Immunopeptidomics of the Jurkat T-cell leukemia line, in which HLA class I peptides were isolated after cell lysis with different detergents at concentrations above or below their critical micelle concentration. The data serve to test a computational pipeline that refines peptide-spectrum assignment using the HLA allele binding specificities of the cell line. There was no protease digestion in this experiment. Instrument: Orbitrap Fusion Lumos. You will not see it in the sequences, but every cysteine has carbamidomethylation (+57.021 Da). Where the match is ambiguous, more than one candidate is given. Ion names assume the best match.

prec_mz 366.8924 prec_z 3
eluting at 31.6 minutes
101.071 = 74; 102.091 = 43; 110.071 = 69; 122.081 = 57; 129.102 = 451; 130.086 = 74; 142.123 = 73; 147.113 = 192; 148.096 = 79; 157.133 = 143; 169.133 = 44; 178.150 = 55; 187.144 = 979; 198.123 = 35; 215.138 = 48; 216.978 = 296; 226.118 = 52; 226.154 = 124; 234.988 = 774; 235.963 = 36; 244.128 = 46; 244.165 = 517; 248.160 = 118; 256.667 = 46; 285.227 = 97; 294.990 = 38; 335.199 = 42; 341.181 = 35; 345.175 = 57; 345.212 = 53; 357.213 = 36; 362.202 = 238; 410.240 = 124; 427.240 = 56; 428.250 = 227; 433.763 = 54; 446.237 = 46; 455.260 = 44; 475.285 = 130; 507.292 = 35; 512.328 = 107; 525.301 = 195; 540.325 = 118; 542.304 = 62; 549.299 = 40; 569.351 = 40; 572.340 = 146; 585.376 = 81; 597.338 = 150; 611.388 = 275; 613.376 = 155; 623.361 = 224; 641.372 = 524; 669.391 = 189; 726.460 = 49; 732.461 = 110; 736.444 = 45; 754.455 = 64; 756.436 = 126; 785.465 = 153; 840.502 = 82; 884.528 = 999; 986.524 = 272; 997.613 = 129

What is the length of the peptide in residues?
10 residues in total.

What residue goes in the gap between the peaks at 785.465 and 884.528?
The match is valine (V): gap 99.063, residue mass 99.068.

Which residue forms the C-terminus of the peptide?
Lysine (K).

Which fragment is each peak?
y1 +K at 147.113 | y2 +P at 244.165 | y3 +T at 345.212 | y7 at 785.465 | y8 +V at 884.528 | y9 +I at 997.613 | b2 +TI at 215.138 | b4 +VN at 428.250 | b6 +RG at 641.372 | b7 +I at 754.455 | y1-H2O at 129.102 | y1-NH3 at 130.086 | y2-H2O at 226.154 | y8-H2O++ at 433.763 | b4-H2O at 410.240 | b6-H2O at 623.361 | b7-H2O at 736.444 | a2 at 187.144 | a6 at 613.376 | a7 at 726.460 | internal VNRG at 427.240

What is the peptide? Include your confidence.
1) TIVNRGITPK, high

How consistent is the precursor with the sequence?
Expected m/z 366.8925; deviation -0.3 ppm.

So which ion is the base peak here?
The peak at m/z 884.528 belongs to y8, i.e. the last 8 residues (VNRGITPK), charge 1+.

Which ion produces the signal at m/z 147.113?
Peak m/z 147.113 -> y1: the last residue (K), charge 1+.